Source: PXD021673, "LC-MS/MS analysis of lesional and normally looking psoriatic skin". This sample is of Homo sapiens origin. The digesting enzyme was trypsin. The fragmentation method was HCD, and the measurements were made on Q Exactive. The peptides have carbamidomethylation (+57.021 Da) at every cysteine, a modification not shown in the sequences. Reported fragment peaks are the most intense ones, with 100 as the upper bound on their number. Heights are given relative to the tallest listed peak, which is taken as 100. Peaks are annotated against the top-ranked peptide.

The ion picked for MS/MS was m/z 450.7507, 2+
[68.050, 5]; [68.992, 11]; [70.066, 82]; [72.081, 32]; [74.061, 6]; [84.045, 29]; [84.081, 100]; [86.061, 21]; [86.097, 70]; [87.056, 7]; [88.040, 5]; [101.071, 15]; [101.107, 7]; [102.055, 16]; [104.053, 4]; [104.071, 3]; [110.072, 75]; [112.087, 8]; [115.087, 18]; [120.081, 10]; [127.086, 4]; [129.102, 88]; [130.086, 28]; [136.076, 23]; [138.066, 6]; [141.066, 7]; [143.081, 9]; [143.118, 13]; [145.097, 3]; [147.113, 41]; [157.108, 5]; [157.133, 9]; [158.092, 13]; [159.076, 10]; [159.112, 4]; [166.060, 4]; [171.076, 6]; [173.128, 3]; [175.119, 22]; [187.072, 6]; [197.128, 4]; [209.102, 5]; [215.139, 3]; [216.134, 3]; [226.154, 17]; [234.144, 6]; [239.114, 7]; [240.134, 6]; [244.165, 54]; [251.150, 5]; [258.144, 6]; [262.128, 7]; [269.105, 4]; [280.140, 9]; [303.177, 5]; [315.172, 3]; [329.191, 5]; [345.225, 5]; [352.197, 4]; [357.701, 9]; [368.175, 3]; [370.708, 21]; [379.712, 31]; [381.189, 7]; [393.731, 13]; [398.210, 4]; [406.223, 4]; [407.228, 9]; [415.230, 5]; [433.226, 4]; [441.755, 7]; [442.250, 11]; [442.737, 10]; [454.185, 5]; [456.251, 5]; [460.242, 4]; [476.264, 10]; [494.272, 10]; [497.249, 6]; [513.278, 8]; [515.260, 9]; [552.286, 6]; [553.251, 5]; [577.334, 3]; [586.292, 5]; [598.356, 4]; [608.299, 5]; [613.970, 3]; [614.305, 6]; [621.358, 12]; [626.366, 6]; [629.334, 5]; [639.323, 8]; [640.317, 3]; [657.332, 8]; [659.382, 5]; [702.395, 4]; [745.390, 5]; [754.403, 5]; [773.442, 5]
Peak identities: y1 +K = 147.113, y2 +P = 244.165, y3 +Y = 407.228, y5 +TL = 621.358, y6^2+ +H = 379.712, y7^2+ +A = 415.230, b2 +AA = 143.081, b3 +H = 280.140, b4 +T = 381.189, b5 +L = 494.272, b6 +Y = 657.332, y1-H2O = 129.102, y1-NH3 = 130.086, y2-H2O = 226.154, y6-H2O^2+ = 370.708, y7-H2O^2+ = 406.223, b3-H2O = 262.128, b5-H2O = 476.264, b6-H2O = 639.323, a2 = 115.087, internal TL-H2O = 197.128, internal AH = 209.102, internal TL = 215.139, internal HT = 239.114, internal HTL = 352.197, internal HTLY = 515.260, imm(P) = 70.066, imm(T) = 74.061, imm(K-NH3) = 84.081, imm(L/I) = 86.097, imm(K) = 101.107, imm(H) = 110.072, imm(Y) = 136.076
Suggested sequence: AAHTLYPK (moderate, 70%); or AAHTIYPK (very weak, 25%)
Mass alone cannot separate the I and L versions.
Observed mass: 899.487 Da